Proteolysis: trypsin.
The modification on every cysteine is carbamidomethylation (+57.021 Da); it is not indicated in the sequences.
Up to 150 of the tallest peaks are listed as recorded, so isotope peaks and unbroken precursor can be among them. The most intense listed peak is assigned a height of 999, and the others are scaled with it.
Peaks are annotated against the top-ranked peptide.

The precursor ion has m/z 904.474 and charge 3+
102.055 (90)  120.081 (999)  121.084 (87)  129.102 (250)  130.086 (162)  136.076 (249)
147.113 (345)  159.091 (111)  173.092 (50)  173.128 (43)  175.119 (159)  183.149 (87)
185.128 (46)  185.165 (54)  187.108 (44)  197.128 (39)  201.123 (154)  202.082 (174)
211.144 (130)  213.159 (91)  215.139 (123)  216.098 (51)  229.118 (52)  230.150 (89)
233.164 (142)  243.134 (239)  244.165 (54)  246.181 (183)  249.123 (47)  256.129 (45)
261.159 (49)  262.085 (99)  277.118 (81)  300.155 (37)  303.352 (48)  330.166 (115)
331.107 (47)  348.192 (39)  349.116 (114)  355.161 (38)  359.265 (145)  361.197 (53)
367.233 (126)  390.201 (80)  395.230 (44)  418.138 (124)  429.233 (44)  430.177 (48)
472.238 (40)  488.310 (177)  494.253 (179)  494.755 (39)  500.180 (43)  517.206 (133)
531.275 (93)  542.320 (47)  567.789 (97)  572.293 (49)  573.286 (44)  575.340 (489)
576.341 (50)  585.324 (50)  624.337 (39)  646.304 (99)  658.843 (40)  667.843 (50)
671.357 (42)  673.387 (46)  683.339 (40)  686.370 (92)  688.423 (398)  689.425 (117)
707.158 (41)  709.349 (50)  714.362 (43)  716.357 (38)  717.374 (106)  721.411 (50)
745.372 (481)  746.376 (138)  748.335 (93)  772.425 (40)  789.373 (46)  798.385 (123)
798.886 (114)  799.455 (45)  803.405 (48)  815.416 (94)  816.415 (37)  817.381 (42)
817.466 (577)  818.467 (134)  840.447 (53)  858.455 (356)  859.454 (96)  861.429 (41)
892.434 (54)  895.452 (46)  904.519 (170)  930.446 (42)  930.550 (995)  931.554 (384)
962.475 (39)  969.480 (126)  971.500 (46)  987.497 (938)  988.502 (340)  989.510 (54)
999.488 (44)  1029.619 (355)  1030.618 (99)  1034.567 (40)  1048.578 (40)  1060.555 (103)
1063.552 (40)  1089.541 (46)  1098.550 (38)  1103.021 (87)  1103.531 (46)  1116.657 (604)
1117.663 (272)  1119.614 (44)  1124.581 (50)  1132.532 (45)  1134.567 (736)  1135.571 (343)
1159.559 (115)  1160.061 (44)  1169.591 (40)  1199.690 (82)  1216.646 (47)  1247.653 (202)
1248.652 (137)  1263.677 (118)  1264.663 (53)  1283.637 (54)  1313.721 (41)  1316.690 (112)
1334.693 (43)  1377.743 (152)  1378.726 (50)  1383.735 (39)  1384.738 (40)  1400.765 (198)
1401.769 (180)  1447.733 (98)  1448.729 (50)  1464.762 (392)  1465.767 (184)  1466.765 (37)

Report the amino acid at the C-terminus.
K, that is, lysine.

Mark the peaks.
imm(E) 102.055, imm(F) 120.081, imm(F) iso1 121.084, y1-18 129.102, y1-17 130.086, y1 147.113, b2 173.092, int. IS-28 173.128, int. VL-28 185.165, int. SV 187.108, int. IS 201.123, int. SN 202.082, int. VL 213.159, int. LE-28 215.139, int. TK 230.150, int. FI-28 233.164, int. LE 243.134, y2 246.181, int. EF-28 249.123, b3-18 256.129, int. FI 261.159, int. NM[+15.9949] 262.085, int. EF 277.118, int. ELS 330.166, int. SNM[+15.9949]-18 331.107, int. FIS 348.192, int. SNM[+15.9949] 349.116, y3 359.265, int. LEF 390.201, int. SVLE 429.233, int. KEDV 472.238, y4 488.310, b9^2 494.253, b9^2 iso1 494.755, b5 531.275, b10^2 567.789, y5 575.340, y5 iso1 576.341, b6 646.304, b12-18^2 658.843, b12^2 667.843, y6 688.423, y6 iso1 689.425, b13-17^2 716.357, a7 717.374, b7 745.372, b7 iso1 746.376, b14-18^2 789.373, b14^2 798.385, b14^2 iso1 798.886, y7-18 799.455, y7 817.466, y7 iso1 818.467, b8-18 840.447, b8 858.455, b8 iso1 859.454, y8 930.550, y8 iso1 931.554, b9-18 969.480, b9 987.497, b9 iso1 988.502, b9 iso2 989.510, y9 1029.619, y9 iso1 1030.618, y10 1116.657, y10 iso1 1117.663, b10 1134.567, b10 iso1 1135.571, y11-64 1199.690, b11 1247.653, b11 iso1 1248.652, y11 1263.677, b12 1334.693, y13-64 1400.765, y13-64 iso1 1401.769, y13-17 1447.733, y13-17 iso1 1448.729, y13 1464.762, y13 iso1 1465.767, y13 iso2 1466.765

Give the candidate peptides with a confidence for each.
#1 ATTKEDVLEFISNM[+15.9949]SVLELSELVK, confident, 99%

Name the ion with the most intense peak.
At m/z 120.081: imm(F), corresponding to the immonium ion of phenylalanine.

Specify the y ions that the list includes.
y1, y2, y3, y4, y5, y6, y7, y8, y9, y10, y11 and y13.

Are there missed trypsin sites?
It contains 1, located after K4.

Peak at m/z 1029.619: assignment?
What appears at m/z 1029.619 is y9, namely the last 9 residues (VLELSELVK), charge 1+.